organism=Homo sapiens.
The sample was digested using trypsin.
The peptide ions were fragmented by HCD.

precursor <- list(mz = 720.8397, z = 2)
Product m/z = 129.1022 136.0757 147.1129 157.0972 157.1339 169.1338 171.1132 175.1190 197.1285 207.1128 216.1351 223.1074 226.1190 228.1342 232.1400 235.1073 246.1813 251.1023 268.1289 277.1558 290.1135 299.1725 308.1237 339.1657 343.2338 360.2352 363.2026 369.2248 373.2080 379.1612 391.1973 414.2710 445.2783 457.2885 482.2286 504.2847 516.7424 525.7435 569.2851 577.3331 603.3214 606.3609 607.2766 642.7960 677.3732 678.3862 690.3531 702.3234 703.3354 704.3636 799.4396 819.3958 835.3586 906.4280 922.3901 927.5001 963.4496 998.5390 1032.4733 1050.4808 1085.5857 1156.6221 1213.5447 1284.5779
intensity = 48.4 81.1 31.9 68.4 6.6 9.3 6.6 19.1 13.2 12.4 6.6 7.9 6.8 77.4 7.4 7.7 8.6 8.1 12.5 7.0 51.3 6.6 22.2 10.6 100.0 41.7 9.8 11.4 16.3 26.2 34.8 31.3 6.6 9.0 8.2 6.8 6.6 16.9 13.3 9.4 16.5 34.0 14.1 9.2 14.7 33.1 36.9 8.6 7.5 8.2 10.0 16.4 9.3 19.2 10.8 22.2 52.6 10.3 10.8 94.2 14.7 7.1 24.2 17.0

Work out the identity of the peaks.
129.1022 [a1], 136.0757 [immonium Y], 147.1129 [y1], 157.0972 [b1], 207.1128 [internal AY-CO], 223.1074 [internal YS-CO], 228.1342 [b2], 235.1073 [internal AY], 251.1023 [internal YS], 290.1135 [internal YSG-H2O], 308.1237 [internal YSG], 360.2352 [y3], 363.2026 [a3], 379.1612 [internal AYSG], 391.1973 [b3], 482.2286 [y10(2+)], 516.7424 [y11-H2O(2+)], 525.7435 [y11(2+)], 603.3214 [y6], 607.2766 [y12(2+)], 642.7960 [y13(2+)], 690.3531 [y7], 819.3958 [y8], 906.4280 [y9], 963.4496 [y10], 1032.4733 [y11-H2O], 1050.4808 [y11], 1213.5447 [y12], 1284.5779 [y13]

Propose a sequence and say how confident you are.
(+43.01)-LAYSGSESGADGRK (high)

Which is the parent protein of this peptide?
Uncharacterized protein KIAA0930 (KIAA0930, Q6ICG6), residues 59 to 72.

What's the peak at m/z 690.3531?
m/z 690.3531 is y7: the last 7 residues (SGADGRK), charge 1+.

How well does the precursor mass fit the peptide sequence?
The m/z calculates to 720.8393, so the error is +0.5 ppm.

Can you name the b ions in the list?
b1, b2 and b3.